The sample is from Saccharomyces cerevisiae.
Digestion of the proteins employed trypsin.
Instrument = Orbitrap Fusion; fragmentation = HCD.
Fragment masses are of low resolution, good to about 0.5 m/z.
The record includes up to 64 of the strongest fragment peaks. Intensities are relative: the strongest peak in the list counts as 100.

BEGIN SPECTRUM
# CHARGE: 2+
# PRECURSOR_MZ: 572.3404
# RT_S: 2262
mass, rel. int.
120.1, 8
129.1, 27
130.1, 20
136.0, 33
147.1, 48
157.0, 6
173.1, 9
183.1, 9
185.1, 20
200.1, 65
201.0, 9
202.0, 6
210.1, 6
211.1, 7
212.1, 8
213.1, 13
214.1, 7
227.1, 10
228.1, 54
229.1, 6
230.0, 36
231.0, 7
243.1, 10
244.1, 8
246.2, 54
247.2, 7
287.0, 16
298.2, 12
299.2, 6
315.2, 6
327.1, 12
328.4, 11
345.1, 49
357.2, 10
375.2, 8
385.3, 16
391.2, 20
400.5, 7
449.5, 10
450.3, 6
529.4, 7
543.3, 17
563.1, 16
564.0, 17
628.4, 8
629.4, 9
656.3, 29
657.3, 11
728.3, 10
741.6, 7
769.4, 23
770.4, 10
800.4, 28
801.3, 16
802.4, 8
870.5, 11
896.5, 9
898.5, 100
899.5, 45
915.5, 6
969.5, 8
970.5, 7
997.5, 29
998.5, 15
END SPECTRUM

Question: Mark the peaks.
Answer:
147.1 y(1)
246.2 y(2)
375.2 y(3)
244.1 b(2)
543.3 b(5)
656.3 b(6)
769.4 b(7)
385.3 b(7)++
898.5 b(8)
997.5 b(9)
228.1 y(2)-H2O
357.2 y(3)-H2O
227.1 b(2)-NH3
628.4 a(6)
870.5 a(8)
129.1 a(1) or y(1)-H2O
657.3 b(6) isotope
770.4 b(7) isotope
899.5 b(8) isotope
998.5 b(9) isotope

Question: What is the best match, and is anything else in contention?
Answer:
  RSGIELLEVK, probability 0.99

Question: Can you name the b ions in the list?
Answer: b2, b5, b6, b7, b8 and b9.

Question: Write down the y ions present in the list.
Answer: y1, y2 and y3.

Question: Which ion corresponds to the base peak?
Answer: The peak at m/z 898.5 comes from b(8), that is, the first 8 residues (RSGIELLE), charge 1+.

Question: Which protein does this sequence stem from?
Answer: Transaminated amino acid decarboxylase (ARO10, Q06408), residues 602 to 611.